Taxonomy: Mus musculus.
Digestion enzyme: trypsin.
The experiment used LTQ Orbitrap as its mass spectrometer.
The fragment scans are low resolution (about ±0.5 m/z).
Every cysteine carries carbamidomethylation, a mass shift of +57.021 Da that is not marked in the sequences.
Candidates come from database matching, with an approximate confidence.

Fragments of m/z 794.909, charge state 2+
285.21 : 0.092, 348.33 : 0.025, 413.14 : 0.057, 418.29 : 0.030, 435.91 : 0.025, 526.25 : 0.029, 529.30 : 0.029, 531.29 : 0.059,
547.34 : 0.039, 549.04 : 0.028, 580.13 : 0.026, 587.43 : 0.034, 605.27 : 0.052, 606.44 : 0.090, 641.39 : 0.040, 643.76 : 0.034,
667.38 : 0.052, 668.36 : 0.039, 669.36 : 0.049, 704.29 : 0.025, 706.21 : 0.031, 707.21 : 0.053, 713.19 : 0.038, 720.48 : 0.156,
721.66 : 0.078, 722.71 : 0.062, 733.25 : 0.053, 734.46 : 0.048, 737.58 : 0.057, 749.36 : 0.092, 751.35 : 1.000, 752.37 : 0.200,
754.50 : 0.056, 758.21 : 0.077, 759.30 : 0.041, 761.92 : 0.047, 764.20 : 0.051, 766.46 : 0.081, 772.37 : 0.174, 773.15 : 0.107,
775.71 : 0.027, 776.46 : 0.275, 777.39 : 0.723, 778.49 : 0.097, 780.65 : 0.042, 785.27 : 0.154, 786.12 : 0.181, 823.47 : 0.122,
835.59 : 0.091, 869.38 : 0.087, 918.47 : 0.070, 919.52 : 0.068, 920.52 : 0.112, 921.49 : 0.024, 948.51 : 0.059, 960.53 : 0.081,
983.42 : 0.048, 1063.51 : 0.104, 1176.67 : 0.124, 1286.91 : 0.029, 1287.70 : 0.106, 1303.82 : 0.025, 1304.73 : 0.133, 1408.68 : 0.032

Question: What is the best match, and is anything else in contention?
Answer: FHQLDIDNPQSIR[Label:13C(6)] [high]

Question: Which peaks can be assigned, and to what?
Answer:
* 285.21 = b2
* 413.14 = b3
* 418.29 = y7++
* 526.25 = b4
* 606.44 = y5
* 641.39 = b5
* 720.48 = y6
* 721.66 = y6 13C
* 754.50 = b6
* 786.12 = parent-H2O++
* 835.59 = y7
* 869.38 = b7
* 948.51 = y8
* 983.42 = b8
* 1063.51 = y9 or b9-NH3
* 1176.67 = y10
* 1287.70 = y11-NH3
* 1304.73 = y11
* 1408.68 = b12

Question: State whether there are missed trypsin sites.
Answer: No site was missed.

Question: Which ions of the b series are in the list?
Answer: b2, b3, b4, b5, b6, b7, b8 and b12.

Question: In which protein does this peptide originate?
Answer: Carbonyl reductase [NADPH] 1 (Cbr1, P48758), residues 59 to 71.

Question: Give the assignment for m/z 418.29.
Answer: It is y7++ at m/z 418.29: the last 7 residues (DNPQSIR), charge 2+.